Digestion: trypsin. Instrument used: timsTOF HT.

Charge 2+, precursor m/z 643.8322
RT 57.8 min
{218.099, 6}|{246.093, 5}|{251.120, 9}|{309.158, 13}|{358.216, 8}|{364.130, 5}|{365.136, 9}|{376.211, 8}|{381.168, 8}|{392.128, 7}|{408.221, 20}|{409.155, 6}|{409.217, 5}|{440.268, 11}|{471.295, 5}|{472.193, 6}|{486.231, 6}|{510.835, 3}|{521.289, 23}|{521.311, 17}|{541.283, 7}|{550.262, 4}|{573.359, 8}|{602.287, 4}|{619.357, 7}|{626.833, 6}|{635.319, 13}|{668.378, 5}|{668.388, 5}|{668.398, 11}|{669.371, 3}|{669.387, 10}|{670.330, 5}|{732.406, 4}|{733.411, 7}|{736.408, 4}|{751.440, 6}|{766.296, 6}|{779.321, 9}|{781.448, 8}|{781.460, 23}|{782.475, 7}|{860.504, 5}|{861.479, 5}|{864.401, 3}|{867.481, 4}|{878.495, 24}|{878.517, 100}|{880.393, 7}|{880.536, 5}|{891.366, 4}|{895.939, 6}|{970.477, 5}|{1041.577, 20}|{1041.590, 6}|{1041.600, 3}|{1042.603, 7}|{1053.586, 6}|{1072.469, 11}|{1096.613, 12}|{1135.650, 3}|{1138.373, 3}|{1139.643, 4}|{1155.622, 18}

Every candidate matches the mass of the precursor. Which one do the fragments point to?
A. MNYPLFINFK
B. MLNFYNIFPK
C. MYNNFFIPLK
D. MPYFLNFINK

Answer: A

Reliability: very high
Peak labels: 218.099 (a2), 246.093 (b2), 392.128 (b3-17), 408.221 (y3), 409.155 (b3), 471.295 (int(PLFI)), 521.289 (y8^2), 521.311 (y4), 635.319 (precursor-17^2), 668.378 (y5), 732.406 (int(PLFINF)), 781.460 (y6), 861.479 (y7-17), 878.517 (y7), 1041.577 (y8), 1155.622 (y9)